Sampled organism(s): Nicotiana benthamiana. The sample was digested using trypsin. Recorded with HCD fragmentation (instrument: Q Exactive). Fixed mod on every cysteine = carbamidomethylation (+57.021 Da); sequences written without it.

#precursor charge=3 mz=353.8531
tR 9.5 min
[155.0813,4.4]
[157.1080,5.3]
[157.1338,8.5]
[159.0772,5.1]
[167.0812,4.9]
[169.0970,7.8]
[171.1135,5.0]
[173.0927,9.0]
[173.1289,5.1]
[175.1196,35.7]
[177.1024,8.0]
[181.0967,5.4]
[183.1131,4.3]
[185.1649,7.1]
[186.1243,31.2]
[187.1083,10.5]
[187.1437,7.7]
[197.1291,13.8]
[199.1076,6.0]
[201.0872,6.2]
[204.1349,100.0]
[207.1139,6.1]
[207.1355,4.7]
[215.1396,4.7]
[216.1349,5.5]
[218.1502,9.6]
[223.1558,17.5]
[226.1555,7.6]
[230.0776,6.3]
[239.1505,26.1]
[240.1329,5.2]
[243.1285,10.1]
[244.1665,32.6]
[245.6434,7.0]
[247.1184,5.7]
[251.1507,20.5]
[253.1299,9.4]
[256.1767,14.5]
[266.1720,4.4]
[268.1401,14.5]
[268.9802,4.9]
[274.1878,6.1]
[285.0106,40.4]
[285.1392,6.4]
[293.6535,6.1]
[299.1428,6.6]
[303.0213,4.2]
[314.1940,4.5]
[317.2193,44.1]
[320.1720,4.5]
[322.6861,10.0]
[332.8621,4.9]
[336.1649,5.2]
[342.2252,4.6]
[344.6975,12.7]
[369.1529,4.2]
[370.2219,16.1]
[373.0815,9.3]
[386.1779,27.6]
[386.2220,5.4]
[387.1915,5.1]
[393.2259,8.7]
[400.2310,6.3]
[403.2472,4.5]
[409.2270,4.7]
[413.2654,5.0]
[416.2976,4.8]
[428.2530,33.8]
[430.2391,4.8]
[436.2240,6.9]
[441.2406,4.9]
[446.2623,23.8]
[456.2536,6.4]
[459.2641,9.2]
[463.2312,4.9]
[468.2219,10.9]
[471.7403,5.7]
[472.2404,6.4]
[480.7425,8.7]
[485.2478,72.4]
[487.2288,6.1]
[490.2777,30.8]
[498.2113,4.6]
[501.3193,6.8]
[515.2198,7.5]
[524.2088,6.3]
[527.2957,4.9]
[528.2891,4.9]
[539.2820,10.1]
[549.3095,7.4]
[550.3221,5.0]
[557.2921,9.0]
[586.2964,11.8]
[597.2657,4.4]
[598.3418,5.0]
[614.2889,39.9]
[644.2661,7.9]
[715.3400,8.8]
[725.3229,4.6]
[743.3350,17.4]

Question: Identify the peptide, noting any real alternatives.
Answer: VRNDEELGK
Reliability: confident, 99%

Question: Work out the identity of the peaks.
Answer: 177.1024 (b3-NH3²⁺), 186.1243 (y2-H2O), 187.1083 (y2-NH3), 204.1349 (y2), 239.1505 (b2-NH3), 243.1285 (b4²⁺), 256.1767 (b2), 317.2193 (y3), 342.2252 (a3), 370.2219 (b3), 386.1779 (internal RND), 428.2530 (y4-H2O), 446.2623 (y4), 468.2219 (b4-NH3), 471.7403 (y8-H2O²⁺), 472.2404 (y8-H2O²⁺ M+1), 480.7425 (y8²⁺), 485.2478 (b4), 515.2198 (internal RNDE), 557.2921 (y5-H2O), 586.2964 (a5), 597.2657 (b5-NH3), 614.2889 (b5), 715.3400 (a6), 725.3229 (b6-H2O), 743.3350 (b6)

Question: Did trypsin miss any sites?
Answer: Missed after R2; count 1.

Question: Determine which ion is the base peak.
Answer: The identity of the m/z 204.1349 peak is y2: the last 2 residues (GK), charge 1+.

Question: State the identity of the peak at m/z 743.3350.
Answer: m/z 743.3350 corresponds to b6, i.e. the first 6 residues (VRNDEE), charge 1+.